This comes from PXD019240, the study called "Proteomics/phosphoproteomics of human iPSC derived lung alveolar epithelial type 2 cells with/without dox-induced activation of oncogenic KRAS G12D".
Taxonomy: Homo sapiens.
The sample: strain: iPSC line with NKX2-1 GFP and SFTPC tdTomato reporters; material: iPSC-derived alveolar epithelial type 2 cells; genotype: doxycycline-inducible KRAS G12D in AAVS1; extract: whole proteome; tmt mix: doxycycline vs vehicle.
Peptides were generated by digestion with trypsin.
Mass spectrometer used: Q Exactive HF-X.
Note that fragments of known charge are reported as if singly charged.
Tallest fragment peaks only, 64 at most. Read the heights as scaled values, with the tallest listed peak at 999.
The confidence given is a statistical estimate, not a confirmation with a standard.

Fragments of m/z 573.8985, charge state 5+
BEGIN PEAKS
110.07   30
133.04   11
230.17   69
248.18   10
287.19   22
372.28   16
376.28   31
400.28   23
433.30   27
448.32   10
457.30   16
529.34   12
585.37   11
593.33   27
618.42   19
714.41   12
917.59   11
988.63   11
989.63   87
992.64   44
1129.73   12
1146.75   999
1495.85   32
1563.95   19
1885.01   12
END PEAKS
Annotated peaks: 376.28 is y1, 433.30 is y2, 593.33 is y3, 714.41 is b4, 1495.85 is b9, 1885.01 is b12, 110.07 is Imm-H, 133.04 is Imm-C(cam), 230.17 is whole tag
Candidate: (tmt)-HFSIHTGEK(tmt)PYEC(cam)VEC(cam)GK(tmt), probability 90%
Mods: a TMT 6/10/11-plex tag on the N-terminus, a TMT 6/10/11-plex tag on K9, carbamidomethylation on C13, carbamidomethylation on C16 and a TMT 6/10/11-plex tag on K18
Monoisotopic mass: 2864.4558 Da
Precursor mass error: +0.1 ppm
Intensity explained: 16%
Cleavages seen: 6 of 17
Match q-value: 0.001
Residues the ladder does not order: H1-I4, H5-K9, P10-E12, C13-E15